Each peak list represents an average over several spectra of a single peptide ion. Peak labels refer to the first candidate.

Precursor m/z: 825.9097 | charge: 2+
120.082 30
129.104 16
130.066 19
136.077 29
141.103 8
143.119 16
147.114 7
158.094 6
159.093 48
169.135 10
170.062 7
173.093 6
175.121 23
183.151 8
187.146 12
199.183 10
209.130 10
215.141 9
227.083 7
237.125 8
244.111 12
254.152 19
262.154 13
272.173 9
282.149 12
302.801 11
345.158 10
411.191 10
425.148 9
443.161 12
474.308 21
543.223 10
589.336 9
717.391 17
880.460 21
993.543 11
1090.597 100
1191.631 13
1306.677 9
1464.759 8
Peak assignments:
m/z 175.121: y1
m/z 262.154: y2
m/z 474.308: y4
m/z 589.336: y5
m/z 717.391: y6
m/z 880.460: y7
m/z 993.543: y8
m/z 1090.597: y9
m/z 1306.677: y11
m/z 1464.759: y13
m/z 244.111: b2
m/z 345.158: b3
m/z 158.094: y1-NH3
m/z 543.223: b5-H2O
m/z 136.077: imm. Y
m/z 159.093: imm. W
First choice: WGTDTPLYQDLVSR
Estimated probability: 0.99
Modified residues: none
Calculated mass: 1649.8049 Da
Matched intensity: 55%
Bond coverage: 11 of 13
From protein: Probable 9-O-acetyl-N-acetylneuraminic acid deacetylase (nanS, P39370)

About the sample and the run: The sample was obtained from Escherichia coli. Fragmented using HCD.